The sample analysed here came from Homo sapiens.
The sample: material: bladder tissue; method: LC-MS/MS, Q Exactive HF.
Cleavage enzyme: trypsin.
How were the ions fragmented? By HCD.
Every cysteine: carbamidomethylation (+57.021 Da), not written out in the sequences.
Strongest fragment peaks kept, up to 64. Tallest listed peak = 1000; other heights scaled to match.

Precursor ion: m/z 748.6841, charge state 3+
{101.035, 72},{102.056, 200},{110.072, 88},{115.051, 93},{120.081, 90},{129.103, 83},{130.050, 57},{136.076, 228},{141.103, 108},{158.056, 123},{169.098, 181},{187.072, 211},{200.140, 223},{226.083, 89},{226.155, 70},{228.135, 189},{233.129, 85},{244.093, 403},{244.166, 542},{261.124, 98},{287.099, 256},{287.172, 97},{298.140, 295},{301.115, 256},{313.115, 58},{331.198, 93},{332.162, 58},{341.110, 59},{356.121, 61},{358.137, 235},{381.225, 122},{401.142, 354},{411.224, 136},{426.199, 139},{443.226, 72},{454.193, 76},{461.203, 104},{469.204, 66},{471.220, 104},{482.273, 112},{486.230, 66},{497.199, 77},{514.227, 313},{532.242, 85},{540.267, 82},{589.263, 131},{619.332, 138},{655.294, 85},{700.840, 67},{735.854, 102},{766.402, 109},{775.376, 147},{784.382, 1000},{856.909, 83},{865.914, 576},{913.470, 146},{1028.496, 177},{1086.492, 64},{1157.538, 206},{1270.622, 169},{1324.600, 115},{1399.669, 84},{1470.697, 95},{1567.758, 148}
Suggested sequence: (carb)-GGENIYPAELEDFFHTHPK (prob. 0.99)
Mods: carbamylation on the N-terminus
Elemental formula: C102H142N26O32
Calculated mass: 2243.0283 Da
Explained intensity: 84%
Cleavages seen: 17 of 18
Measured neutral mass: 2243.030 Da
Residues whose order the peaks leave open: P18-K19
Annotation:
101.035  b1+
102.056  immonium E
110.072  immonium H
120.081  immonium F
129.103  y1-H2O+
136.076  immonium Y
141.103  int(PA-CO)
158.056  b2+
169.098  int(PA)
187.072  int(GE)
200.140  int(NI-CO)
226.083  int(EN-H2O)
226.155  y2-H2O+
228.135  int(NI)
233.129  y4-NH3++
244.093  int(EN)
244.166  y2+
261.124  int(YP)
287.099  b3+
298.140  int(PAE)
301.115  int(GEN)
332.162  int(YPA)
381.225  y3+
401.142  b4+
411.224  int(PAEL)
461.203  int(YPAE)
482.273  y4+
486.230  a5+
497.199  b5-NH3+
514.227  b5+
540.267  int(PAELE)
619.332  y5+
655.294  int(PAELED)
735.854  y12++
766.402  y6+
775.376  y13-H2O++
784.382  y13++
856.909  y14-H2O++
865.914  y14++
913.470  y7+
1028.496  y8+
1157.538  y9+
1270.622  y10+
1399.669  y11+
1470.697  y12+
1567.758  y13+